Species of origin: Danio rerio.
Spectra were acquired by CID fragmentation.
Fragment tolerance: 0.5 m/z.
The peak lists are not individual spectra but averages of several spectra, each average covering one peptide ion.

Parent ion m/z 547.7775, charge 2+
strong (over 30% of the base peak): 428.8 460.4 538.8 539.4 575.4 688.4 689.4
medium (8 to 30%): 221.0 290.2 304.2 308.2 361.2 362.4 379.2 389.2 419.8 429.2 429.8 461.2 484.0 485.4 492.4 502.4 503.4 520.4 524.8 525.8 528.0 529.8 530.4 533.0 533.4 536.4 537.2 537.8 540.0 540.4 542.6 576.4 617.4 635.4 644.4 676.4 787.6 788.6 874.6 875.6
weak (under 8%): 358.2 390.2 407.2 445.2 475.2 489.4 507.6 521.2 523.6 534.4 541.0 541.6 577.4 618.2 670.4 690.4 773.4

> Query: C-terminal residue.
Arginine (R).

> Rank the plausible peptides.
YGSVLDGVER
Est. probability: 99%

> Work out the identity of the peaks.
[(304.2, "y2"), (460.4, "y4"), (575.4, "y5"), (688.4, "y6"), (787.6, "y7"), (874.6, "y8"), (308.2, "b3"), (407.2, "b4"), (520.4, "b5"), (635.4, "b6"), (670.4, "y6-H2O"), (428.8, "y8-H2O(2+)"), (290.2, "b3-H2O"), (389.2, "b4-H2O"), (502.4, "b5-H2O"), (617.4, "b6-H2O"), (773.4, "b8-H2O"), (492.4, "a5"), (538.8, "p-H2O(2+)"), (390.2, "b4-H2O iso1"), (461.2, "y4 iso1"), (576.4, "y5 iso1"), (689.4, "y6 iso1"), (875.6, "y8 iso1")]